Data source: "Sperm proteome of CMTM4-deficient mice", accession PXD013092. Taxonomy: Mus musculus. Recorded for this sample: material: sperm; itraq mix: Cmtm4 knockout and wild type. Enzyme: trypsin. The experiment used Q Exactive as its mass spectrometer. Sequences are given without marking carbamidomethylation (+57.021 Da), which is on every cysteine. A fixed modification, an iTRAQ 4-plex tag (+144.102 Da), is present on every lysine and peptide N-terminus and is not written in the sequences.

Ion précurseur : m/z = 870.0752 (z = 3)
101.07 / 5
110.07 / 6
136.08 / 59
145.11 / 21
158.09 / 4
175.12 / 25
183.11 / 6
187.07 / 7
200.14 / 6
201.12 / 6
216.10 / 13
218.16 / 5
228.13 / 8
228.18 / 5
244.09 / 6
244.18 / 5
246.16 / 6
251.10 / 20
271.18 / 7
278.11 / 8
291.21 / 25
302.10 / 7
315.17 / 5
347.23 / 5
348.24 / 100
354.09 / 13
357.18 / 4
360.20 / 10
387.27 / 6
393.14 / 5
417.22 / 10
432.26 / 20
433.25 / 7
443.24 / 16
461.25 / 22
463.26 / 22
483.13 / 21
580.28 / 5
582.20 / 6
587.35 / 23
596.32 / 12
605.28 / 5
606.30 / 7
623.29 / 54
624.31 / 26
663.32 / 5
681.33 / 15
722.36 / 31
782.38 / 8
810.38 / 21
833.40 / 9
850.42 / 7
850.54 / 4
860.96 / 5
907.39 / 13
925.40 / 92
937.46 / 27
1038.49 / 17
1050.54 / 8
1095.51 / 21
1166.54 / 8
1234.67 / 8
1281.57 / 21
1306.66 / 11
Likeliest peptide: TGGTYGEDLGADYNLSQVCDGK
Estimated confidence: 0.99
Modifications: only the fixed ones
Elemental formula: C104[13C]6H170N28[15N]2O41S
Calculated mass: 2607.2002 Da
Error: +1.4 ppm
Matched intensity: 79%
Backbone bonds with an ion: 19 of 21
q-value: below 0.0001
Neutral mass: 2607.204 Da
Stretches of unproven order: Y13-N14
Annotated peaks:
| m/z | ion |
|---|---|
| 101.07 | imm(Q) |
| 136.08 | imm(Y) |
| 145.11 | tag ion |
| 183.11 | int(LS-18) |
| 187.07 | int(GE) |
| 200.14 | int(NL-28) |
| 201.12 | int(LS) |
| 216.10 | int(SQ) |
| 218.16 | a1 |
| 228.13 | int(NL) |
| 244.09 | int(GAD) |
| 246.16 | b1 |
| 278.11 | int(YN) |
| 291.21 | y1 |
| 302.10 | int(GED) |
| 315.17 | int(NLS) |
| 348.24 | y2 |
| 357.18 | int(DLGA) |
| 360.20 | b3 |
| 393.14 | int(DYN) |
| 433.25 | a4 |
| 443.24 | b4-18 |
| 461.25 | b4 |
| 463.26 | y3 |
| 596.32 | a5 |
| 605.28 | y4-18 |
| 606.30 | b5-18 |
| 623.29 | y4 |
| 624.31 | b5 |
| 663.32 | b6-18 |
| 681.33 | b6 |
| 722.36 | y5 |
| 782.38 | a7 |
| 810.38 | b7 |
| 833.40 | y6-17 |
| 850.42 | y6 |
| 907.39 | b8-18 |
| 925.40 | b8 |
| 937.46 | y7 |
| 1038.49 | b9 |
| 1050.54 | y8 |
| 1095.51 | b10 |
| 1166.54 | b11 |
| 1281.57 | b12 |